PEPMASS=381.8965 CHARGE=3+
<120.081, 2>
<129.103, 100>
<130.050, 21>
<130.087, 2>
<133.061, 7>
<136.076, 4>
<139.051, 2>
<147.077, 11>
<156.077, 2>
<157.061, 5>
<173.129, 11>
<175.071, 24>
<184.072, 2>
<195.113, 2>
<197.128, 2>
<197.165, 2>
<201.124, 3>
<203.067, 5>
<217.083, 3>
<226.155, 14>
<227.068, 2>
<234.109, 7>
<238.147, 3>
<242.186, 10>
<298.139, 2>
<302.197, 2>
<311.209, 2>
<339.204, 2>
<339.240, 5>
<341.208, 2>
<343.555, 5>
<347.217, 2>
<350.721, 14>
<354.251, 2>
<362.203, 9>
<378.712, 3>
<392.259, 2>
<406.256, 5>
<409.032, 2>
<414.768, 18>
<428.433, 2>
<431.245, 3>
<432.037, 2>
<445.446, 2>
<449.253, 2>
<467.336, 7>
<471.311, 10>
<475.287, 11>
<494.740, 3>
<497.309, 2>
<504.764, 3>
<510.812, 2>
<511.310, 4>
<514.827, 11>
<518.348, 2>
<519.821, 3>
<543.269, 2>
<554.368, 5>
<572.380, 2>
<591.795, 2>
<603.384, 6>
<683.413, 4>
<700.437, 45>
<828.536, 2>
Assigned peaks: 130.050 = y1-NH3+; 147.077 = y1+; 173.129 = internal-SL-CO; 175.071 = a2+; 201.124 = internal-SL; 203.067 = b2+; 217.083 = y2-NH3+; 226.155 = internal-KP; 234.109 = y2+; 238.147 = y4++; 242.186 = internal-LK; 298.139 = b3-H2O+; 302.197 = y5++; 339.240 = internal-LKP; 343.555 = y9+++; 350.721 = y6++; 354.251 = internal-KPK; 362.203 = y3+; 406.256 = y7-NH3++; 414.768 = y7++; 467.336 = internal-LKPK; 471.311 = y8++; 475.287 = y4+; 514.827 = y9++; 554.368 = internal-PKLKS; 603.384 = y5+; 683.413 = y6-NH3+; 700.437 = y6+; 828.536 = y7+
First choice: DSLKPKLKSQ (0.99)
Modified residues: none; Formula: C50H90N14O16; Monoisotopic mass: 1142.6659 Da; Mass error: +1.5 ppm; Matched intensity: 60%; Termini: one end was not made by the enzyme

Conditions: The protease here was Asp-N. Acquisition details: instrument Orbitrap Exploris 480, fragmentation HCD.